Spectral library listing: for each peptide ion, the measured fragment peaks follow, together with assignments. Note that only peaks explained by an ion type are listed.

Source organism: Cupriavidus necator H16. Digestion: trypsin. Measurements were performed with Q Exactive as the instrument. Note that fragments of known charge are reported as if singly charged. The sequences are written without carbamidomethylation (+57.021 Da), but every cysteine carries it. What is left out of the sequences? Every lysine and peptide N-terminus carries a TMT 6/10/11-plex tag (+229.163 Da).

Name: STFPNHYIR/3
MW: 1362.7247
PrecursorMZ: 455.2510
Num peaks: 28
110.0723 87 imm(H)
112.0880 8 imm(R-NH3)
120.0818 100 imm(F)
136.0767 25 imm(Y)
158.0935 13 y1-NH3
175.1202 69 y1
212.1043 7 internal PN
230.1717 47 intact tag
252.1106 6 internal NH
271.1781 5 y2-NH3
273.1364 6 internal HY-CO
288.2050 24 y2
301.1315 8 internal HY
317.2041 20 b1
390.2571 16 a2
400.2420 13 b2-H2O
418.2520 63 b2
451.2688 39 y3
537.3254 24 a3
547.3104 6 b3-H2O
565.3203 42 b3
588.3280 35 y4
685.3437 10 y5-NH3
702.3702 14 y5
776.4164 10 b5
782.3975 25 y6-NH3
799.4235 15 y6
896.4485 4 b6-NH3
Est. probability: 99%

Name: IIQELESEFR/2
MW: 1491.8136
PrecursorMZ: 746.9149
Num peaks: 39
102.0560 4 imm(E)
112.0880 2 imm(R-NH3)
120.0817 10 imm(F)
158.0934 6 y1-NH3
175.1201 17 y1
199.0726 2 internal ES-H2O
217.0831 2 internal ES
230.1716 36 intact tag
242.1511 2 internal IQ
243.1351 2 internal EL
258.1095 2 internal QE
305.1626 7 y2-NH3
315.2612 16 a1
322.1891 25 y2
343.2561 20 b1
371.1947 4 internal IQE
428.3460 2 a2
456.3406 11 b2
521.2366 1 y4-NH3
538.2640 10 y4
584.3994 10 b3
667.3079 2 y5
685.4454 3 a4
713.4418 18 b4
780.3912 7 y6
798.5289 1 a5
826.5259 9 b5
909.4348 4 y7
927.5744 2 a6
955.5695 9 b6
1020.4679 2 y8-NH3
1024.5909 2 b7-H2O
1037.4926 8 y8
1042.6021 5 b7
1143.6458 2 a8
1150.5763 20 y9
1153.6326 3 b8-H2O
1171.6427 6 b8
1492.8254 100 p
Est. probability: 99%

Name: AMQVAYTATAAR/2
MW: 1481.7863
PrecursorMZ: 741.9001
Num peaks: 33
112.0881 7 imm(R-NH3)
136.0767 13 imm(Y)
158.0934 6 y1-NH3
173.0933 3 internal TA
175.1201 25 y1
226.1201 2 internal ATA-H2O
229.1306 5 y2-NH3
230.1718 51 intact tag
244.1308 2 internal ATA
246.1580 3 y2
260.1085 3 internal MQ
273.2142 14 a1
300.1689 2 y3-NH3
301.2093 22 b1
315.1694 2 internal ATAA
404.2550 3 a2
432.2502 11 b2
532.3149 4 a3
560.3092 19 b3
590.3287 3 y6
631.3825 2 a4
659.3777 12 b4
730.4156 26 b5
732.8932 3 p-H2O^2
753.3909 4 y7
824.4290 11 y8
893.4786 8 b6
923.4969 8 y9
994.5275 8 b7
1051.5587 7 y10
1166.6180 2 b9
1182.5988 12 y11
1482.7998 100 p
Est. probability: 99%